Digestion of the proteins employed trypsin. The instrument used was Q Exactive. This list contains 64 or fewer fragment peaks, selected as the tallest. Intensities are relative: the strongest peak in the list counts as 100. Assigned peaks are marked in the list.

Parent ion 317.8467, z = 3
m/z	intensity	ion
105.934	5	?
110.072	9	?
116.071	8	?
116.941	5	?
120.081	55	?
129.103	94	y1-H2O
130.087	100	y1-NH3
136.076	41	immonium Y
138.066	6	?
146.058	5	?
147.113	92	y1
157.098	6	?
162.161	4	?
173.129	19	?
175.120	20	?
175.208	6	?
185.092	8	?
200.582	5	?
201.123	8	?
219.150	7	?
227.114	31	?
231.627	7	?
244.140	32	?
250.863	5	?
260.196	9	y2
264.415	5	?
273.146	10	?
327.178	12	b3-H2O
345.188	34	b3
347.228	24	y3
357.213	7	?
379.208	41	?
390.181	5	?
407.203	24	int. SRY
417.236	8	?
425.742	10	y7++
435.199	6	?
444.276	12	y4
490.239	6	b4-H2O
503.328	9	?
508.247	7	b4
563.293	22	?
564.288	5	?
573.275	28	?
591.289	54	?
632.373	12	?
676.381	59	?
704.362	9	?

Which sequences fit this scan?
TSRYPSLK 0.99

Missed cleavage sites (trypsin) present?
The chain stayed uncut after R3, which makes 1.